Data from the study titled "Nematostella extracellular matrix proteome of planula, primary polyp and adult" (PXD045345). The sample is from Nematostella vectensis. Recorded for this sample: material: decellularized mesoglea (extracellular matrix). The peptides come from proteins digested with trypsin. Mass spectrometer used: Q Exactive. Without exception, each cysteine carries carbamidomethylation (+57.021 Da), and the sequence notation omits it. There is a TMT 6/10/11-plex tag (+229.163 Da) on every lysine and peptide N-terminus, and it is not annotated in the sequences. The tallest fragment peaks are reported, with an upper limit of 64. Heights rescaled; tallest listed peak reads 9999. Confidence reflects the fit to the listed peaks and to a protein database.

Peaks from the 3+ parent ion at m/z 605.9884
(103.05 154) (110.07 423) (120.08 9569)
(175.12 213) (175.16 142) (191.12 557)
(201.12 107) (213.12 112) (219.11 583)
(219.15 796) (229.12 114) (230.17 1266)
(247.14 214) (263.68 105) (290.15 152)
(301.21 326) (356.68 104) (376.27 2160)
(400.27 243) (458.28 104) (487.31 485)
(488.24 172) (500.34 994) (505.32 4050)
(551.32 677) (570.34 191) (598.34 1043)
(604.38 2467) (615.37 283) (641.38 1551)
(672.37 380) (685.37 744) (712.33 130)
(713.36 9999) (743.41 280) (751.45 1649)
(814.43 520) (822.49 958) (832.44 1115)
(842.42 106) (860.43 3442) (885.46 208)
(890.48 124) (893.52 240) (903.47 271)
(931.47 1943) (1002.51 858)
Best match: DLVDAFTISHPDTR
Match confidence: 95%
Calculated mass: 1814.9366 Da | Explained intensity: 24% | Cleavages seen: 7 of 13 | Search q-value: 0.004
Fragment matches: 110.07 -> immonium H | 120.08 -> immonium F | 175.12 -> y(1) | 230.17 -> whole tag | 458.28 -> b(2) | 488.24 -> y(4) | 672.37 -> b(4) | 712.33 -> y(6) | 743.41 -> b(5) | 890.48 -> b(6)